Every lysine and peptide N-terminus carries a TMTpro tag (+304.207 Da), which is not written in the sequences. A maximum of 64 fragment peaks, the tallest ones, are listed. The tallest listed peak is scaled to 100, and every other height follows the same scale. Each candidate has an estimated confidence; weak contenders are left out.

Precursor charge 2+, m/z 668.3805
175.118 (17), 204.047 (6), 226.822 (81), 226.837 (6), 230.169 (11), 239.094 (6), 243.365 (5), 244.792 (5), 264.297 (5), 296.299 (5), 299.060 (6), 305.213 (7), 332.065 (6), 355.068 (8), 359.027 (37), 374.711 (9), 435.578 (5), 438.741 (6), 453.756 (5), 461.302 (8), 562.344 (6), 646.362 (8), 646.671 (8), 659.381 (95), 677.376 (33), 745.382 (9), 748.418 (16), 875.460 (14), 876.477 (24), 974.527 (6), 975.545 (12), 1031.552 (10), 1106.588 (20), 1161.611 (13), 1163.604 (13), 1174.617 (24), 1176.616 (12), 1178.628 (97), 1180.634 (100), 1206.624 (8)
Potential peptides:
1) GVTDAQVVSR: 0.99
Modified residues: only the fixed ones
Chemical formula: C50[13C]7H99N15[15N]2O19
Precursor mass error: -1.1 ppm
Backbone bonds with an ion: 8 of 9
Measured neutral mass: 1334.746 Da
Matched peaks: 659.381 [y6], 677.376 [b4], 876.477 [b6], 175.118 [y1], 748.418 [b5], 875.460 [y8], 975.545 [b7], 461.302 [b2], 305.213 [tag ion], 974.527 [y9], 562.344 [b3]

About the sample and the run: Peptides were produced with trypsin as the protease. Tandem mass spectra were obtained on Orbitrap Fusion Lumos.